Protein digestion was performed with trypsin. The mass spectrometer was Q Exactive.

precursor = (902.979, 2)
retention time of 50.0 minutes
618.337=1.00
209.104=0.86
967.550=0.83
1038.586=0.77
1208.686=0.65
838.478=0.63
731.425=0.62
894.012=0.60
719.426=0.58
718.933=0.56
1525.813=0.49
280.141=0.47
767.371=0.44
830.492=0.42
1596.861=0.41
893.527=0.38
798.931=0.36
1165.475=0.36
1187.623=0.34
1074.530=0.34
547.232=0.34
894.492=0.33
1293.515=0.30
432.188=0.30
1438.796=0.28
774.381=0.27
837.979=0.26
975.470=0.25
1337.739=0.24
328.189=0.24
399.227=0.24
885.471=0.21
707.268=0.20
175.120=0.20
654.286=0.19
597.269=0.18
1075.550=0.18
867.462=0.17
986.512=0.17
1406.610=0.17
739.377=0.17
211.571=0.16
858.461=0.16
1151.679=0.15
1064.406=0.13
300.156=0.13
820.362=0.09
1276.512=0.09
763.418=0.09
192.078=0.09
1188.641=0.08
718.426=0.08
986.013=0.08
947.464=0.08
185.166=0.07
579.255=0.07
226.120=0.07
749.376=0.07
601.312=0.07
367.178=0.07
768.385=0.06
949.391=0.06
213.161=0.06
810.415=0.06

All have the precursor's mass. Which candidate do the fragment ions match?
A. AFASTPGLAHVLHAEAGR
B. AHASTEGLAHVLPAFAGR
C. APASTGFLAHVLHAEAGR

Answer: B (AHASTEGLAHVLPAFAGR). Matching b and y ions: 2 for A, 24 for B and 2 for C.

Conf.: 0.99
Interpreted peaks: 175.120 is y1; 185.166 is VL-CO internal; 209.104 is b2; 213.161 is VL internal; 280.141 is b3; 300.156 is EGL internal; 367.178 is b4; 579.255 is b6-H2O; 597.269 is b6; 601.312 is y6-NH3; 618.337 is y6; 654.286 is b7; 731.425 is y7; 739.377 is a8; 763.418 is y15++; 767.371 is b8; 798.931 is y16++; 830.492 is y8; 858.461 is y17-H2O++; 867.462 is y17++; 967.550 is y9; 975.470 is b10; 1038.586 is y10; 1074.530 is b11; 1151.679 is y11; 1187.623 is b12; 1208.686 is y12; 1337.739 is y13; 1438.796 is y14; 1525.813 is y15; 1596.861 is y16